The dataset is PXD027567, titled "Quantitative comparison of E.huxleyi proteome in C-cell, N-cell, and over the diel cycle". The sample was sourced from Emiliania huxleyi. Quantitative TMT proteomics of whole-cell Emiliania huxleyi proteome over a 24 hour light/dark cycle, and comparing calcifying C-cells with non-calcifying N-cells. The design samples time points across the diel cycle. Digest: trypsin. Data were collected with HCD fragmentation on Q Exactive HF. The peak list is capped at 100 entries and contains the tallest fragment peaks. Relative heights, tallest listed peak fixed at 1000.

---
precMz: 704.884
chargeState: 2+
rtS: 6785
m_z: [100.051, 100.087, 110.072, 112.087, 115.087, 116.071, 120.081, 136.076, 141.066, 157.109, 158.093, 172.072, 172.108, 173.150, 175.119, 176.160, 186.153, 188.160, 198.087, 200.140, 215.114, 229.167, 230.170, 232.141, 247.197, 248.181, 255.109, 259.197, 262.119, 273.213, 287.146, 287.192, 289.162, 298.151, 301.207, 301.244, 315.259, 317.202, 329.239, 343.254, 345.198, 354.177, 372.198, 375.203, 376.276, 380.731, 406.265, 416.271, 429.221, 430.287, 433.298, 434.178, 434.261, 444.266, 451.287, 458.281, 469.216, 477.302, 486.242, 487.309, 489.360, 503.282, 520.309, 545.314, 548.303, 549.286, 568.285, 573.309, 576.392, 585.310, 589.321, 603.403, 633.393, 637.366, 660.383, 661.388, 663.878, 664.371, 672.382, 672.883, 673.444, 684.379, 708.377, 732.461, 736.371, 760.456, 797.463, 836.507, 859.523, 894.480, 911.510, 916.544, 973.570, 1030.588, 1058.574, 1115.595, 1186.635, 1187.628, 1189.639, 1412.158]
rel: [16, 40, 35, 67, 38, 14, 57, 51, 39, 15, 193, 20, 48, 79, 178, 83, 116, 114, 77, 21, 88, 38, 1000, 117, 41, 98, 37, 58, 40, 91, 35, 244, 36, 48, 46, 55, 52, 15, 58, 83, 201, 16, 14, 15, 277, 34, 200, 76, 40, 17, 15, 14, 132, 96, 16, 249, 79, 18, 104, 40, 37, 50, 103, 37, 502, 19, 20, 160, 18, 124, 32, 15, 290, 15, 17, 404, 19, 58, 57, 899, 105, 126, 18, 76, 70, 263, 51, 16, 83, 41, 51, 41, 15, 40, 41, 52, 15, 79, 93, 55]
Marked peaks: 175.12 y1, 232.14 y2, 287.19 b1, 434.26 b2, 548.30 b3, 661.39 b4, 760.46 b5, 859.52 b6, 916.54 b7, 973.57 b8, 1030.59 b9, 157.11 y1-H2O, 158.09 y1-NH3, 215.11 y2-NH3, 372.20 y4-CH4SO, 429.22 y5-CH4SO, 486.24 y6-CH4SO, 585.31 y7-CH4SO, 684.38 y8-CH4SO, 797.46 y9-CH4SO, 911.51 y10-CH4SO, 1058.57 y11-CH4SO, 259.20 a1, 406.27 a2, 520.31 a3, 633.39 a4, 732.46 a5, 672.88 precursor-CH4SO²⁺, 172.07 internal GGG, 375.20 internal FNI, 112.09 imm R-NH3, 120.08 imm F, 230.17 intact tag
Possible peptides:
* [TMT6plex]-GFNIVVGGGM[Oxidation]GR (confident, 99%)
PTMs: a TMT 6/10/11-plex tag on the N-terminus and oxidation on M10
Calculated monoisotopic mass: 1407.7496 Da
Share of listed intensity explained: 60%
Backbone bonds with an ion: 11 of 11
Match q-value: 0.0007
Neutral mass: 1407.753 Da
Order not fixed by the main ion series: none